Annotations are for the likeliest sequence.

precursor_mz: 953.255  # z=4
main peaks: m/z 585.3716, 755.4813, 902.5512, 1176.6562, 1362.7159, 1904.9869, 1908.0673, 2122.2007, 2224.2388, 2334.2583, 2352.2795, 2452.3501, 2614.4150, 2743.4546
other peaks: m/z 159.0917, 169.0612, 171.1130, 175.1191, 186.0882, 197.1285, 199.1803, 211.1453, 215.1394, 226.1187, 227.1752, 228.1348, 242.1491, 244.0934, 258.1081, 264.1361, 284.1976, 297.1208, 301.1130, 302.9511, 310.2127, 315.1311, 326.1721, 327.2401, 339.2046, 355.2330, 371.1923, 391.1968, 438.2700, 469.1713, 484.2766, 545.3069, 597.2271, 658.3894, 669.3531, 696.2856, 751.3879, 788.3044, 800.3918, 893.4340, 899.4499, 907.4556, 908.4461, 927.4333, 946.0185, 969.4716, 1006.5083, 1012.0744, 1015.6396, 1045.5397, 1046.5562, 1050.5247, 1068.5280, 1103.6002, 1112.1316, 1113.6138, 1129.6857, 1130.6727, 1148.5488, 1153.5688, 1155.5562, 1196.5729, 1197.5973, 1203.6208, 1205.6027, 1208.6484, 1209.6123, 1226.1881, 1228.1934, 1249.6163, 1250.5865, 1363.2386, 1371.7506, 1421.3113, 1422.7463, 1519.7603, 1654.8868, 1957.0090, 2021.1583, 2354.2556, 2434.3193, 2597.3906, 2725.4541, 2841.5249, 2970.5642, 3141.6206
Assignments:
- 175.12: y1 +R
- 585.37: y5
- 755.48: y7 +GL
- 902.55: y8 +F
- 1015.64: y9 +L
- 1129.69: y10 +N
- 1654.89: y15
- 1908.07: y17 +PR
- 2021.16: y18 +I
- 2122.20: y19 +T
- 1112.13: y20++ +T
- 2352.28: y21 +E
- 1176.66: y21++
- 1226.19: y22++ +V
- 2614.42: y23 +Y
- 1371.75: y24++ +Q
- 2841.52: y25 +V
- 2970.56: y26 +E
- 3141.62: y28 +GN
- 227.18: b2 +LL
- 284.20: b3 +G
- 355.23: b4 +A
- 484.28: b5 +E
- 669.35: b7 +GQ
- 969.47: b10 +GNE
- 1068.53: b11 +V
- 1196.57: b12 +Q
- 946.02: y17-NH3++
- 1103.60: y20-NH3++
- 2334.26: y21-H2O
- 2434.32: y22-NH3
- 2597.39: y23-NH3
- 2725.45: y24-NH3
- 1362.72: y24-H2O++
- 1363.24: y24-NH3++
- 1050.52: b11-H2O
- 1519.76: b28-NH3++
- 199.18: a2
- 327.24: a4
- 171.11: internal-LG
- 186.09: internal-GQ
- 197.13: internal-TI-H2O
- 211.15: internal-IP
- 215.14: internal-TI
- 226.12: internal-PGA
- 228.13: internal-VQ
- 242.15: internal-LGA
- 244.09: internal-NE
- 258.11: internal-GAE
- 297.12: internal-EGQ-H2O
- 301.11: internal-GNE
- 315.13: internal-EGQ
- 371.19: internal-LGAE
- 391.20: internal-VQY
Best candidate: LLGAEGQGNEVQYVETTIPRPGAYHNLFGLPLISR
Assignment confidence: almost certain
Calculated monoisotopic mass: 3808.9901 Da
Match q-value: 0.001

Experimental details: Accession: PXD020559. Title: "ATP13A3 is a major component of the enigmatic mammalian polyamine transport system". The sample material stems from Cricetulus griseus. Cleaved with trypsin. Run on Q Exactive HF. Where isotope peaks gave a fragment's charge, it was converted to its singly charged m/z.